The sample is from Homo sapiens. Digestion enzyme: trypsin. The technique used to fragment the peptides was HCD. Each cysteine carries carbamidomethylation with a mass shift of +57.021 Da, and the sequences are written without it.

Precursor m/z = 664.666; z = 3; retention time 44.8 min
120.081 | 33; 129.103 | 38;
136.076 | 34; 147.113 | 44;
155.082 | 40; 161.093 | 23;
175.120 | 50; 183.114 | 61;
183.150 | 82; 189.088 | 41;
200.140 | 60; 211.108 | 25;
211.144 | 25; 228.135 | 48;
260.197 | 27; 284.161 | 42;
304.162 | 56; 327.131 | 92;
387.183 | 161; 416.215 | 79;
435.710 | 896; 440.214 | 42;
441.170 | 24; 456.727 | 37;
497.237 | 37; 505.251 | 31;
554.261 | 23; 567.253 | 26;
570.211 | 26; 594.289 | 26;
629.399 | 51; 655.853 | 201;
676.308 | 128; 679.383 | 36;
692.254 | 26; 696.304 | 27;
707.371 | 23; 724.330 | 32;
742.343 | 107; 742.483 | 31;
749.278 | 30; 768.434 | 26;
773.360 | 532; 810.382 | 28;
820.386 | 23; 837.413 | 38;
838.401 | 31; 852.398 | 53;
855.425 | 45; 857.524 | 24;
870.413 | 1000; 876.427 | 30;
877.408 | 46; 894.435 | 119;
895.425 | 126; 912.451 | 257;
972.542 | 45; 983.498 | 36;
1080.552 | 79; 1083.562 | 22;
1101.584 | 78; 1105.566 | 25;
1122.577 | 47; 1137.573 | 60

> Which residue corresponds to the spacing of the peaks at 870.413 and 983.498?
Spacing 113.085 -> leucine or isoleucine (L/I), residue mass 113.084.

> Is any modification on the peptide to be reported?
Modifications to report: none.

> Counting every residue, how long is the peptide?
18 amino acid residues.

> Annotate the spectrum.
175.120 [y1 +R]; 304.162 [y2 +E]; 676.308 [y5 +GWE]; 773.360 [y6 +P]; 387.183 [y6++]; 870.413 [y7 +P]; 435.710 [y7++]; 983.498 [y8 +L]; 1080.552 [y9 +P]; 1137.573 [y10 +G]; 189.088 [b2 +TS]; 416.215 [b4 +LN]; 742.343 [b7 +PND]; 855.425 [b8 +L]; 912.451 [b9 +G]; 1122.577 [b11 +PL]; 852.398 [y7-H2O]; 284.161 [b3-H2O]; 724.330 [b7-H2O]; 837.413 [b8-H2O]; 838.401 [b8-NH3]; 894.435 [b9-H2O]; 895.425 [b9-NH3]; 161.093 [a2]; 155.082 [int GP]; 183.150 [int PL-CO]; 200.140 [int LN-CO]; 211.144 [int PL]; 228.135 [int LN]; 327.131 [int PND]; 440.214 [int PNDL]; 497.237 [int PNDLG]; 594.289 [int PNDLGP]; 696.304 [int PPGWEE]

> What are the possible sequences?
1. TSLNPNDLGPLPPGWEER (prob. 0.99)

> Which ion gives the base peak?
m/z: 870.413 | Ion: y7 | Description: the last 7 residues (PPGWEER), charge 1+

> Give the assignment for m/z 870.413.
For m/z 870.413, the assignment is y7: the last 7 residues (PPGWEER), charge 1+.

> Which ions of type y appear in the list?
y1, y2, y5, y6, y7, y8, y9 and y10.

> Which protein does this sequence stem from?
E3 ubiquitin-protein ligase NEDD4-like (NEDD4L, Q96PU5), residues 540 to 557.